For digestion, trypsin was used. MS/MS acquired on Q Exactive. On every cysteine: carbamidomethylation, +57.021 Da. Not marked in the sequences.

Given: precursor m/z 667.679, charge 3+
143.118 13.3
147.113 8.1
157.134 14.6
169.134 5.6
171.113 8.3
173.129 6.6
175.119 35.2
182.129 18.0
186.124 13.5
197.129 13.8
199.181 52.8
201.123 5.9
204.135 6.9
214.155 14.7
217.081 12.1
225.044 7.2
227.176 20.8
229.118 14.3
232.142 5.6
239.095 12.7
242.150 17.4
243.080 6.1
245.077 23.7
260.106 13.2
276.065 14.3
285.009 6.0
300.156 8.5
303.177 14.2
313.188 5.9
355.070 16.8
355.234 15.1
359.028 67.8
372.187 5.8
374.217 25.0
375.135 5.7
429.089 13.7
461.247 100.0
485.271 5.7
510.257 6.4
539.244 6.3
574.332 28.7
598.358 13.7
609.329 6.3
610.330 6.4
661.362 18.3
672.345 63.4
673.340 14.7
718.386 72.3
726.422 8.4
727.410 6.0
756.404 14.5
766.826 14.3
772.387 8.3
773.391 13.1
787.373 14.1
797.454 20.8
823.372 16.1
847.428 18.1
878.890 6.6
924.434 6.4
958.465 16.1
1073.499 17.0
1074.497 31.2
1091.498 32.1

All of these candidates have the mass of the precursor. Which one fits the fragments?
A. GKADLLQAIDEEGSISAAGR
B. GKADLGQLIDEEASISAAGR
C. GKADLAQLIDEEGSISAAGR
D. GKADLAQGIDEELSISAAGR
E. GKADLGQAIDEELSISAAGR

Which one? A, GKADLLQAIDEEGSISAAGR. Totals of matched b and y ions: 16 for A, 10 for B, 14 for C, 10 for D and 10 for E.

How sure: almost certain, 99%
Identified fragments: y1 at 175.119, b2 at 186.124, y2 at 232.142, internal ADL at 300.156, y3 at 303.177, internal LQA at 313.188, internal LLQ at 355.234, b4 at 372.187, y4 at 374.217, y5 at 461.247, b5 at 485.271, y6 at 574.332, b6 at 598.358, y7 at 661.362, y8 at 718.386, b7 at 726.422, b8 at 797.454, y9 at 847.428, y10-H2O at 958.465, y11 at 1091.498